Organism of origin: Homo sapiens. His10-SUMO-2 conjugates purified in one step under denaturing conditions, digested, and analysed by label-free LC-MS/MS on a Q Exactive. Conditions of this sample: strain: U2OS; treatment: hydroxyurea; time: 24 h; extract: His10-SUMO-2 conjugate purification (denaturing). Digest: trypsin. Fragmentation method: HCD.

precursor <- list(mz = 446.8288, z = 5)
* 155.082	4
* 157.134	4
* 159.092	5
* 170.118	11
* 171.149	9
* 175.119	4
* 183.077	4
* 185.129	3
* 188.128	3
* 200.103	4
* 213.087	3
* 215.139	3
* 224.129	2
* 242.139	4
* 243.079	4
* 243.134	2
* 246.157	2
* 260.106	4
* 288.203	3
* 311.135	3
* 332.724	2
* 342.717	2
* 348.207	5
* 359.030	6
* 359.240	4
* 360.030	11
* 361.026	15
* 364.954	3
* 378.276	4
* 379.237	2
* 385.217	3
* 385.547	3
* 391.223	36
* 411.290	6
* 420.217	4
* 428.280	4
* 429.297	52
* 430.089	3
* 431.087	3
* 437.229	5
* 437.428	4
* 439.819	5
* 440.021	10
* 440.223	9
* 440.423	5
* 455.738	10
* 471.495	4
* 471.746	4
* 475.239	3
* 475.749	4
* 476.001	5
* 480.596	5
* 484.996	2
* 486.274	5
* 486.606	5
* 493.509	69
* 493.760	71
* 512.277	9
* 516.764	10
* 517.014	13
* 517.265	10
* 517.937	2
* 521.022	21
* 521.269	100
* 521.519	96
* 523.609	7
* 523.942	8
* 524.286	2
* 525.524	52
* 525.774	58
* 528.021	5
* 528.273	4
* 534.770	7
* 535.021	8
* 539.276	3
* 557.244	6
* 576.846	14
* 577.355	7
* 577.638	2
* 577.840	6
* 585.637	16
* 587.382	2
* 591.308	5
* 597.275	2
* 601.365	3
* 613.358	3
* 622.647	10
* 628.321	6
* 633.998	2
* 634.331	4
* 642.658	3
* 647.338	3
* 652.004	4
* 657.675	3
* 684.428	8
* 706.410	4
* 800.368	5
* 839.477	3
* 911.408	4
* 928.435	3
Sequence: MQAQWEREERERLEIAR, probability 0.90
PTMs: none | Molecular formula: C93H152N32O30S | Monoisotopic mass: 2229.1073 Da | Mass error: +0.1 ppm | Explained intensity: 9% | Species: Homo sapiens
Assignments: y_9^3 (391.22), imm. W (159.09), y_13^3 (591.31), y_8^3 (348.21), y_11^3 isotope (486.61), y_11^3 (486.27), y_1 (175.12), y_3 (359.24), b_2-17 (243.08), b_2 (260.11), y_14^3 isotope (634.33), y_15^3 (657.68), y_5 (601.37), y_14^3 (634.00), y_2 (246.16), y_6^2 (379.24)